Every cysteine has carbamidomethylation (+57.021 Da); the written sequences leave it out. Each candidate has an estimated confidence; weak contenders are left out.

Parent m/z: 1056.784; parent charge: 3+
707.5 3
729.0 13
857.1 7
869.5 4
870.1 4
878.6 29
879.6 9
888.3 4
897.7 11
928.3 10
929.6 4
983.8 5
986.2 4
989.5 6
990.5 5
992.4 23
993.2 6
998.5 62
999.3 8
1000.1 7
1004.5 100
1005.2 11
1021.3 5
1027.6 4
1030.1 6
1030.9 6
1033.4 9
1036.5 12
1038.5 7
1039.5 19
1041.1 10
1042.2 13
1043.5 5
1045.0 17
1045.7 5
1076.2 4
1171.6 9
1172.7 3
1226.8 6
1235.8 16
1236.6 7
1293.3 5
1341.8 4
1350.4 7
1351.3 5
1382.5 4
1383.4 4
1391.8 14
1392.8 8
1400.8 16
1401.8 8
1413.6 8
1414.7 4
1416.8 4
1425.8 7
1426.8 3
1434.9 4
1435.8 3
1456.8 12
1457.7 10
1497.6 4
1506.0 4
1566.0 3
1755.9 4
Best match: ASPITNDGEDEFVPSDGLDKDEYTFSPGK with a calcium ion in place of two protons (+37.947 Da) (unlocalised) (40%)
Interpreted peaks:
y27 3+ 1004.5
y27-H2O 3+ 998.5
y16 2+ 878.6
y18-H2O 2+ 992.4
y22 2+ 1235.8
y25 2+ 1400.8
y13 2+ 729.0
y13 1456.8
y17 2+ or y8 928.3
y13 iso1 1457.7
y28 3+ 1033.4
y10 1171.6
b13 1413.6
b10 1038.5
y24 2+ 1350.4
y9 1043.5
y23 2+ 1293.3
b13 iso1 1414.7
b26 2+ 1434.9
y16 1755.9
y10 iso1 1172.7

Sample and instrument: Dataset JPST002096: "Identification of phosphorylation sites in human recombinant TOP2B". The sample analysed here came from Homo sapiens. In vitro kinase assay, SDS-PAGE, TOP2B band excised; in-gel reduction (TCEP), alkylation (iodoacetamide), trypsin digestion; nano C18 LC, 60 min gradient; LTQ-Orbitrap Velos Pro, positive mode, top-10 data-dependent CID; Mascot phosphosite search. Sample details: strain: HEK293 (protein source); material: recombinant deubiquitinated TOP2B protein, gel band; method: nano C18 LC-MS/MS, LTQ-Orbitrap Velos Pro, CID top-10. Proteins were cut into peptides with trypsin. Fragment ions were generated by CID. Low-resolution MS/MS; allow 0.5 m/z on fragment masses.